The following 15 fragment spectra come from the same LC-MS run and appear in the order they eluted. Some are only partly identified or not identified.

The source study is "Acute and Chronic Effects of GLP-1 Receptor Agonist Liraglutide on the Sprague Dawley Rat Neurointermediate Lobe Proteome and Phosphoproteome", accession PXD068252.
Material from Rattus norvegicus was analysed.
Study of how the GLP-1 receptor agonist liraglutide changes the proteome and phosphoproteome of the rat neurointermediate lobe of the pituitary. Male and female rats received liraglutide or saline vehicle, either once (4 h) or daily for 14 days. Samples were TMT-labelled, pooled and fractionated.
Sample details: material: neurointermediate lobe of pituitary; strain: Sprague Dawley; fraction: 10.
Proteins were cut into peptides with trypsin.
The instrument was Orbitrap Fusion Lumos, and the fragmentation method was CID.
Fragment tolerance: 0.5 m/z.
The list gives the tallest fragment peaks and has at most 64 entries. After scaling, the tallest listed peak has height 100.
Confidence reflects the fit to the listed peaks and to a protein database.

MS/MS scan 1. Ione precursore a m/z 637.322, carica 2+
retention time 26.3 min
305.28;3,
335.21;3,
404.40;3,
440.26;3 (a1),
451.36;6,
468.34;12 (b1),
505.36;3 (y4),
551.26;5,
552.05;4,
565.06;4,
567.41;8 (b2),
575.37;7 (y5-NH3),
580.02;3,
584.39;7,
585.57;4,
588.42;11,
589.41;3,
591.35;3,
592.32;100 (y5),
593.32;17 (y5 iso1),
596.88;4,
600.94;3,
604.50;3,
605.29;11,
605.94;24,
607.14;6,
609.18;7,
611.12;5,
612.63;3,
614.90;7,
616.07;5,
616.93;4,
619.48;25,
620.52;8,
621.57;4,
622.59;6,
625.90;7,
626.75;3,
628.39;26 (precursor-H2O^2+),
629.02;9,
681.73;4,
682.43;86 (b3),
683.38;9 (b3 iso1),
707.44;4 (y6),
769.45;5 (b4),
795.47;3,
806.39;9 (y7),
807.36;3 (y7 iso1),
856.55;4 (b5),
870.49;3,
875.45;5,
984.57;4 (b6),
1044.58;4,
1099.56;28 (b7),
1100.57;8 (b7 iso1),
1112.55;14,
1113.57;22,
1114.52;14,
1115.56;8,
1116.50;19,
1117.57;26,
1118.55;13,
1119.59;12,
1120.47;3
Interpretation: (tmtpro)-YVDSSQDR
Estimated probability: 0.98
Close rivals: nothing close
Chemical formula: C47[13C]7H85N13[15N]2O20
Calculated monoisotopic mass: 1272.6271 Da
Matched intensity: 49%
Source protein: Caveolin-2 (Cav2, Q2IBC5)
Observed mass: 1272.629 Da
Residues the ladder does not order: none

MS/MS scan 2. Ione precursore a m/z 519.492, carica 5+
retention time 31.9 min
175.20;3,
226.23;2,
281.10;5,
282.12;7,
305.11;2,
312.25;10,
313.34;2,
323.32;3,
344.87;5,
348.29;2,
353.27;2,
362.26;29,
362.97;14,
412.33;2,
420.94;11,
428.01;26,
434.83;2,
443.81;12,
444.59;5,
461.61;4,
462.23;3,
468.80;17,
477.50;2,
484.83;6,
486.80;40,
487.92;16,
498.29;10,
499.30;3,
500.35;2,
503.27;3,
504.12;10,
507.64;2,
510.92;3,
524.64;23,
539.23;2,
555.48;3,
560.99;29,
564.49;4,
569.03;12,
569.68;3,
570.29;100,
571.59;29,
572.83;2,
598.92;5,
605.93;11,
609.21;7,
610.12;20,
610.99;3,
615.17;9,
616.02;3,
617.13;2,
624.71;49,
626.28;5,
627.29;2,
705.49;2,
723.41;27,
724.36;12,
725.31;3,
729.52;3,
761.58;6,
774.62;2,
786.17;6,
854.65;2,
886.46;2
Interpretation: none found
Observed mass: 2592.424 Da

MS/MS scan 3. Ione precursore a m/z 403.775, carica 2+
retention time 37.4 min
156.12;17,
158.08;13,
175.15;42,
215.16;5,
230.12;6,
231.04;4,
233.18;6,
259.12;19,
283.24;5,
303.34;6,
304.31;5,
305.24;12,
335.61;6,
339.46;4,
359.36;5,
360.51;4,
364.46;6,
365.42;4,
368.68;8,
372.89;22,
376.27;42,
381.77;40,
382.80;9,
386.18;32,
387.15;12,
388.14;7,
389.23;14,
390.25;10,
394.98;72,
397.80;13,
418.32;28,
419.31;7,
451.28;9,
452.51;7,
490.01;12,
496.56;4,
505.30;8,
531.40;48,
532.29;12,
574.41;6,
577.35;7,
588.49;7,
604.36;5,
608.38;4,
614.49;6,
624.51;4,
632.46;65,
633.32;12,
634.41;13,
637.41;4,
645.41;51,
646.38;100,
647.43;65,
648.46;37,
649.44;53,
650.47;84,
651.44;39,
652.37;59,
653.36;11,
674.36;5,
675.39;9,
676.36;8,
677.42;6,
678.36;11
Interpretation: unknown
Observed mass: 805.535 Da

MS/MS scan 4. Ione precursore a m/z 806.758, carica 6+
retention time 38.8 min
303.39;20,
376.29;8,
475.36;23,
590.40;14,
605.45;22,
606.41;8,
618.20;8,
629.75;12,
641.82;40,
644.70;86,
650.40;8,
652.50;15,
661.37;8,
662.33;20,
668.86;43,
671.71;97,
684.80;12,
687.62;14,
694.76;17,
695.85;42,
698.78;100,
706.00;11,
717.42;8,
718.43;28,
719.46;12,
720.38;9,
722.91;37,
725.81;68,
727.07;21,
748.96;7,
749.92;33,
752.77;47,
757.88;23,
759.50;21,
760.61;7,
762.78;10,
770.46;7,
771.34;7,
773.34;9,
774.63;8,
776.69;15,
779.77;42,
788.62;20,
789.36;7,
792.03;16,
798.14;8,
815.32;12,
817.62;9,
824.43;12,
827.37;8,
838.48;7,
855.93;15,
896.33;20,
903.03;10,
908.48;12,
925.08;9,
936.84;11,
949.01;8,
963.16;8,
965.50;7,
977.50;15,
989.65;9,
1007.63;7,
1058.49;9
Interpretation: no reliable match
Observed mass: 4834.504 Da

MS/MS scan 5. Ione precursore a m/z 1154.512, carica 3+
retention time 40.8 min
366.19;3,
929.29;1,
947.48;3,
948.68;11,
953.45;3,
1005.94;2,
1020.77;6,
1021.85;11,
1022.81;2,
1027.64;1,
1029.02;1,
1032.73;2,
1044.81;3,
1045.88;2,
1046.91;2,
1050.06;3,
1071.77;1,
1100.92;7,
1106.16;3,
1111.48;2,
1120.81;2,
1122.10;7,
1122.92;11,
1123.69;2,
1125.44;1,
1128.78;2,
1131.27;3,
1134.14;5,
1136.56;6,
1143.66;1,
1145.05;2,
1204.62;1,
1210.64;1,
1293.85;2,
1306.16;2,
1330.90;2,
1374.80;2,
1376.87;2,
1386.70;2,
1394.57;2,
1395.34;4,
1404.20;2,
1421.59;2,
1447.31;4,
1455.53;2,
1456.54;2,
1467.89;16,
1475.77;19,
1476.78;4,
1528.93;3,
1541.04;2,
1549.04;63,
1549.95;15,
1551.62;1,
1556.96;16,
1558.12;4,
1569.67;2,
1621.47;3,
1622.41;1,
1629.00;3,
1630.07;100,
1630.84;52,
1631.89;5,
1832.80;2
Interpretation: no confident match
Observed mass: 3460.514 Da

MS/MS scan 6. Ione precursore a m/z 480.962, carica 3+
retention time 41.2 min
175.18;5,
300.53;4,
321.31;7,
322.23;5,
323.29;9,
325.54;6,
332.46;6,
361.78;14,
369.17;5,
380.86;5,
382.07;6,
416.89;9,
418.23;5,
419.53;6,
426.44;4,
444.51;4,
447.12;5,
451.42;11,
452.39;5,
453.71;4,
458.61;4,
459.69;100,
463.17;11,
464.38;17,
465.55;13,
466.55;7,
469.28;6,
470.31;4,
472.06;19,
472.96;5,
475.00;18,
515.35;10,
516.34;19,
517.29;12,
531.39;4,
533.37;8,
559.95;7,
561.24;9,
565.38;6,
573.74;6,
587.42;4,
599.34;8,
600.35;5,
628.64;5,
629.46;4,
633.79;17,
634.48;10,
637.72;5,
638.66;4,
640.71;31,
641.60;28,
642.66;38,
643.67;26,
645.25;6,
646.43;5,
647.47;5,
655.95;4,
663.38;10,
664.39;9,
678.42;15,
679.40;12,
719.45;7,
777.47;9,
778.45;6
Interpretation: unidentified
Observed mass: 1439.864 Da

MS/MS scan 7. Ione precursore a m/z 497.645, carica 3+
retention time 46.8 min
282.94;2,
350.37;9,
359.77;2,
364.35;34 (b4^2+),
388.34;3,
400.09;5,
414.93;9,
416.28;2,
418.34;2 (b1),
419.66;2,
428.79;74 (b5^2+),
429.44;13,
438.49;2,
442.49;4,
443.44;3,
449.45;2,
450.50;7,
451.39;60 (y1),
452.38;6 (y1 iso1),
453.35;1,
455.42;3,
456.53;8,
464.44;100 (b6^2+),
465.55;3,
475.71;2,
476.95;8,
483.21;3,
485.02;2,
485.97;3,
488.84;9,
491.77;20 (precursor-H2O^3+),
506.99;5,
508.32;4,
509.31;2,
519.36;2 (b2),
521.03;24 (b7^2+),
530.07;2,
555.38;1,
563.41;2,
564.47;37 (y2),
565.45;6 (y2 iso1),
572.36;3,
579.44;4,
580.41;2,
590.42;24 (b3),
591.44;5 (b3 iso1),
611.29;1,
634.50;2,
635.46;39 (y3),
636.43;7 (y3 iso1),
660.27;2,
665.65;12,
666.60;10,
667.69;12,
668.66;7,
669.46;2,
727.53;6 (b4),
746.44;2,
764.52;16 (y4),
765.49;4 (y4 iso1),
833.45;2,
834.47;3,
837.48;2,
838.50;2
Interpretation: (tmtpro)-ITAHEALK(tmtpro)
Estimated probability: 0.90
Close rivals: nothing close
Chemical formula: C55[13C]14H117N13[15N]4O18
Calculated monoisotopic mass: 1489.9114 Da
Matched intensity: 71%
Observed mass: 1489.913 Da
Residues the ladder does not order: none

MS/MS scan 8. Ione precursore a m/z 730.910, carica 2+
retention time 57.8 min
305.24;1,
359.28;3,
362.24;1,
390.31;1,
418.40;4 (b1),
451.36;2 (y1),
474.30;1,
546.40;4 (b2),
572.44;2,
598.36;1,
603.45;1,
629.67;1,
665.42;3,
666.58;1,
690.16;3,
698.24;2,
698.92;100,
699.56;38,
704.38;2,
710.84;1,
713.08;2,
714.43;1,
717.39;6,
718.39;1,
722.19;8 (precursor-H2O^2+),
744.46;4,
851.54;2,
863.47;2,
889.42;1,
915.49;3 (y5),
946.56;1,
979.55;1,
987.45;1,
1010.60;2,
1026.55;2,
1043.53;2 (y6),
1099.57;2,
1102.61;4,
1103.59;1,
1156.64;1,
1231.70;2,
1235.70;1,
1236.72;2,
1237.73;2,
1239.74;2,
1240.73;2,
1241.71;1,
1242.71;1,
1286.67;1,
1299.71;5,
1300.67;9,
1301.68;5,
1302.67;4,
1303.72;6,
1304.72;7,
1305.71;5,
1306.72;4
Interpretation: (tmtpro)-LQGEMM(ox)K(tmtpro)
Estimated probability: 0.30
Close rivals: (tmtpro)-VAALAAGGAGGGER (prob. 0.20); something unlisted (prob. 0.50)
Another sequence also explains some of the peaks.
Observed mass: 1459.805 Da

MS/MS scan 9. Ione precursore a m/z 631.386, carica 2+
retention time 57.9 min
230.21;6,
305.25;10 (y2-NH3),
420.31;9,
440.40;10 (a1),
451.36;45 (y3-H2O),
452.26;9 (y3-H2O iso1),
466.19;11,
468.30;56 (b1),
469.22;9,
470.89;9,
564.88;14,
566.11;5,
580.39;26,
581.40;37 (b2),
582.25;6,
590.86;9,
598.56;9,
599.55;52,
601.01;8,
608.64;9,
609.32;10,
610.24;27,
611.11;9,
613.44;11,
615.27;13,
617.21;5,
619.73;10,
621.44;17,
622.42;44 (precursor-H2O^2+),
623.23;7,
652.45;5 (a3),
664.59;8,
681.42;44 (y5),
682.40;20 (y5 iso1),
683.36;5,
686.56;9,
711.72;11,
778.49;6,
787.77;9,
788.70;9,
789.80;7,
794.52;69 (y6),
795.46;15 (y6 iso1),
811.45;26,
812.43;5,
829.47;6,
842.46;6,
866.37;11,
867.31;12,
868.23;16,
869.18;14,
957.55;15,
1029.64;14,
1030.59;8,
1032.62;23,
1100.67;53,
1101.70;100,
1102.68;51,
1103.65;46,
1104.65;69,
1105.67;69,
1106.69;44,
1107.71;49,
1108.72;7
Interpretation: (tmtpro)-YLVLFFR
Estimated probability: 0.65
Close rivals: something unlisted (prob. 0.35)
Observed mass: 1260.757 Da

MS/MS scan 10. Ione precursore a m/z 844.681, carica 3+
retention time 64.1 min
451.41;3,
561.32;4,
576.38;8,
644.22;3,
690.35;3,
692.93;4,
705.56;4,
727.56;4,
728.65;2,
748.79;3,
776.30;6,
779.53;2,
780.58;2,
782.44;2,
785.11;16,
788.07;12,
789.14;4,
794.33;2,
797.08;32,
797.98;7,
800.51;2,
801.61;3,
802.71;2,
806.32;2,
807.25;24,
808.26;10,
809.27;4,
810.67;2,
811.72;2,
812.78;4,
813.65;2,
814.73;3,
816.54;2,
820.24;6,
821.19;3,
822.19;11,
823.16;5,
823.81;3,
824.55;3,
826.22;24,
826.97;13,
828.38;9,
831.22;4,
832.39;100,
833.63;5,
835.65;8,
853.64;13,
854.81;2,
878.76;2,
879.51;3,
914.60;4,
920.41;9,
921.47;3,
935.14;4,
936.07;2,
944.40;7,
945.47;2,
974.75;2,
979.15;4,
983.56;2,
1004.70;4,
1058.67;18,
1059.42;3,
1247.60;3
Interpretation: unknown
Observed mass: 2531.021 Da

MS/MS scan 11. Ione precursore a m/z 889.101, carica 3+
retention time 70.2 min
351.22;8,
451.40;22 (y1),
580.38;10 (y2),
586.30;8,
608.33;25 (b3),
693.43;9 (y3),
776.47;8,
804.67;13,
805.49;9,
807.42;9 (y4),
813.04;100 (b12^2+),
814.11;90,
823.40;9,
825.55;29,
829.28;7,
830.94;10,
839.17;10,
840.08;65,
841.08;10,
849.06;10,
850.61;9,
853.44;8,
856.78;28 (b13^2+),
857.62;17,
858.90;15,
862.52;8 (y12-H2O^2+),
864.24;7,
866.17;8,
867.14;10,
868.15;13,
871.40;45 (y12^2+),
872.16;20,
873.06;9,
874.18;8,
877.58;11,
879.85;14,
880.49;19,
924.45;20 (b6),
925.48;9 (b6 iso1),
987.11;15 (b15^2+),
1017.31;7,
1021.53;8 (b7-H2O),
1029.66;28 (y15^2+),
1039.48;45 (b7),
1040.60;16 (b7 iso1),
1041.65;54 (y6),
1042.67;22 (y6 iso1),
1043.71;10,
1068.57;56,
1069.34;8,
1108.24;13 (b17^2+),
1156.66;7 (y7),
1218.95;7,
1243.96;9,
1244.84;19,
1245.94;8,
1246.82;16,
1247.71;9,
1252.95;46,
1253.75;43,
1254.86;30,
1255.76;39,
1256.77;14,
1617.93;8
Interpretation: (tmtpro)-STDNSDDNRAEDSFNLEK(tmtpro)
Estimated probability: 0.99
Close rivals: nothing close
Chemical formula: C97[13C]14H175N27[15N]4O44
Calculated monoisotopic mass: 2664.2760 Da
Matched intensity: 39%
Observed mass: 2664.281 Da
Residues the ladder does not order: S1-D3, N4-D6, N8-E11

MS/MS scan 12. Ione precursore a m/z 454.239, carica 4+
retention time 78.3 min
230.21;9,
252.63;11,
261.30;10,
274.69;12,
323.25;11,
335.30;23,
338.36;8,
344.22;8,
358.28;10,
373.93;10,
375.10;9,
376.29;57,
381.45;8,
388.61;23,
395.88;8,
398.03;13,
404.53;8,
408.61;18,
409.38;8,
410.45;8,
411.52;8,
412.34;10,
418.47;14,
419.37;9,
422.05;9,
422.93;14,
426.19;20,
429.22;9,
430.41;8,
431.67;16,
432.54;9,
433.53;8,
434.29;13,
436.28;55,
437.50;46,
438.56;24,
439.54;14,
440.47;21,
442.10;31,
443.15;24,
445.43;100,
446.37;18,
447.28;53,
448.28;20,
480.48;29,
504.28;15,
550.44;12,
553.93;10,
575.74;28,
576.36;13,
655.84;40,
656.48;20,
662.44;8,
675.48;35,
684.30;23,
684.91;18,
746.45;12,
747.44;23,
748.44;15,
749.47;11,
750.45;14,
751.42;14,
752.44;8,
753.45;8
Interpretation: none found
Observed mass: 1812.927 Da

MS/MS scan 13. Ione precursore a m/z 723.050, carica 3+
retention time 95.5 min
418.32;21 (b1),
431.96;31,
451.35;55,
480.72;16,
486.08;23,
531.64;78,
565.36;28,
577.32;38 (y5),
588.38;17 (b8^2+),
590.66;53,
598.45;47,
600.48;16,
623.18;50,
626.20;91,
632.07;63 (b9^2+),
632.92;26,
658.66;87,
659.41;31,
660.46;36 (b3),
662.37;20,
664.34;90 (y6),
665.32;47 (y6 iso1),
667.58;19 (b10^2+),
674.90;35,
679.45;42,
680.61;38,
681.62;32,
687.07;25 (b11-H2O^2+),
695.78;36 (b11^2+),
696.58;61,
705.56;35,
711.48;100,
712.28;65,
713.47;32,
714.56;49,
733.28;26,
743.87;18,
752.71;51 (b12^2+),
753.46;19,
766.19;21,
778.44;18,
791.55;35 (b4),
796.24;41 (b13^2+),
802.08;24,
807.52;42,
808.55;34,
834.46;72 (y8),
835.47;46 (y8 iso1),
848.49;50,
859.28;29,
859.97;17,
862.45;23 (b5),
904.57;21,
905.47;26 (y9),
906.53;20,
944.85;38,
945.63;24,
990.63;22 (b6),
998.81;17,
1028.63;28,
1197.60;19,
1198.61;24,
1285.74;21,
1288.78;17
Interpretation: (tmtpro)-ILEMAQANSAGISDTVSR
Estimated probability: 0.99
Close rivals: nothing close
Chemical formula: C84[13C]7H156N24[15N]2O32S
Calculated monoisotopic mass: 2166.1275 Da
Matched intensity: 30%
Source protein: Golgin subfamily A member 4 (Golga4, Q5U4E6)
Observed mass: 2166.128 Da
Residues the ladder does not order: L2-E3, A7-N8, D14-R18

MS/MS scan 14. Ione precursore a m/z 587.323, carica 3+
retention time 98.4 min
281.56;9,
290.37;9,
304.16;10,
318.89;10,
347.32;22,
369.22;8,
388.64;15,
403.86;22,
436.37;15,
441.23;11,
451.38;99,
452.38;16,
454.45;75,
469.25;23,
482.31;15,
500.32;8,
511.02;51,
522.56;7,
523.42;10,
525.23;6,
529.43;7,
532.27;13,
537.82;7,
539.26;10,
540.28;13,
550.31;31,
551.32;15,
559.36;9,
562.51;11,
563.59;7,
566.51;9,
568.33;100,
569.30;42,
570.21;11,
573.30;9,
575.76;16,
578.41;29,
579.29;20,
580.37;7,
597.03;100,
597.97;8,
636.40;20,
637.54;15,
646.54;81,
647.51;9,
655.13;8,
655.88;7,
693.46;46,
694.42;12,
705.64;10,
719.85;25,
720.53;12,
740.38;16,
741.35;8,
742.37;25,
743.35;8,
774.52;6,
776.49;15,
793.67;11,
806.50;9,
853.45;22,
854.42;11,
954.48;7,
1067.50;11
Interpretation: unknown
Observed mass: 1758.947 Da

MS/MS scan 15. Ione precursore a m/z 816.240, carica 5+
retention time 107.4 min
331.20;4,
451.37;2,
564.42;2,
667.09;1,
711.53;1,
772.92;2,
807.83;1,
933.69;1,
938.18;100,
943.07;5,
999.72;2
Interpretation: no peptide assigned
Observed mass: 4076.164 Da